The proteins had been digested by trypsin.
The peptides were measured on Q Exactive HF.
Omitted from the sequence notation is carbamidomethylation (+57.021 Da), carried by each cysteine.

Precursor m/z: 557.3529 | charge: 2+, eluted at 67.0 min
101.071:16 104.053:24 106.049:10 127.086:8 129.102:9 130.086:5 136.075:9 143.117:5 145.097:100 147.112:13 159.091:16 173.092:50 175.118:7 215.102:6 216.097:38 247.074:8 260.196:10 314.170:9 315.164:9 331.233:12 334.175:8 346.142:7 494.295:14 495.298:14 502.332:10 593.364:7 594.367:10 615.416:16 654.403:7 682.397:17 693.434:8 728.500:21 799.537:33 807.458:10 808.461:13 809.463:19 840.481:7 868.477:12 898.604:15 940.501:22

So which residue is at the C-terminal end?
Arginine [R].

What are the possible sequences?
TNVALLTILR - 0.99

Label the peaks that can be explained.
m/z 175.118: y1
m/z 216.097: b2
m/z 315.164: b3
m/z 502.332: y4
m/z 615.416: y5
m/z 728.500: y6
m/z 799.537: y7
m/z 898.604: y8

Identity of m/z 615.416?
The peak at m/z 615.416 comes from y5, that is, the last 5 residues (LTILR), charge 1+.

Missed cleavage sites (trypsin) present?
It has none.

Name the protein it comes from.
U5 small nuclear ribonucleoprotein 200 kDa helicase (LOC116302199, A0A6P8IKU8, Actinia tenebrosa), residues 502 to 511.